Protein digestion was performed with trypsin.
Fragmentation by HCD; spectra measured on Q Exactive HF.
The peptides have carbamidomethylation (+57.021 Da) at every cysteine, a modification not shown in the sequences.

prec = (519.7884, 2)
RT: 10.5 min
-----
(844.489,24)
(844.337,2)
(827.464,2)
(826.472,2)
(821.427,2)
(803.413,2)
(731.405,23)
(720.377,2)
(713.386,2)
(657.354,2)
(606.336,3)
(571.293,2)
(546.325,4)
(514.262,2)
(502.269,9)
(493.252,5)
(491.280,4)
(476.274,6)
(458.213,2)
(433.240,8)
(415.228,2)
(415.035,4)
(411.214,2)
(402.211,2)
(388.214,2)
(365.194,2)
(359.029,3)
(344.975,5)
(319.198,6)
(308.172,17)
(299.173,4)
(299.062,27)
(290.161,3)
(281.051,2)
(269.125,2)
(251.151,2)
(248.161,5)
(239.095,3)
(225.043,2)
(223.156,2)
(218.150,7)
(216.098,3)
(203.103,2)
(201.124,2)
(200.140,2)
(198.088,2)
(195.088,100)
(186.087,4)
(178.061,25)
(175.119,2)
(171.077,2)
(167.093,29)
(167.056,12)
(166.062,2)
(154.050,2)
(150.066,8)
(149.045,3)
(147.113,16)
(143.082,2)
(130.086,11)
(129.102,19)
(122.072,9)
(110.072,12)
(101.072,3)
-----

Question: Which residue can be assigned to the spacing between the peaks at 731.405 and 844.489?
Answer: Delta = 113.084; match: leucine or isoleucine (L/I) (residue mass 113.084).

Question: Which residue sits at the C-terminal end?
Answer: Lysine (K)

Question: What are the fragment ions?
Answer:
147.11 y1 +K
218.15 y2 +A
319.20 y3 +T
433.24 y4 +N
546.33 y5 +I
731.41 y7 +GQ
844.49 y8 +L
491.28 y9^2 +H
195.09 b2 +GH
308.17 b3 +L
365.19 b4 +G
493.25 b5 +Q
606.34 b6 +I
720.38 b7 +N
821.43 b8 +T
411.21 b8^2
129.10 y1-18
130.09 y1-17
200.14 y2-18
201.12 y2-17
415.23 y4-18
657.35 y6-17
826.47 y8-18
827.46 y8-17
290.16 b3-18
803.41 b8-18
402.21 b8-18^2
167.09 a2
186.09 GQ internal
198.09 NT-18 internal
216.10 NT internal
223.16 HL-28 internal
251.15 HL internal
299.17 LGQ internal
101.07 imm Q
110.07 imm H

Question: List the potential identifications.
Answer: GHLGQINTAK
Confidence: 0.99

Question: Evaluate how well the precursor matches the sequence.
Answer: The calculated m/z is 519.7882, so the error is +0.4 ppm.

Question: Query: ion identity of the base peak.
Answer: Ion: b2. m/z: 195.088. Corresponds to the first 2 residues (GH), charge 1+.

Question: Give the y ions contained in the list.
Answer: y1, y2, y3, y4, y5, y7, y8 and y9.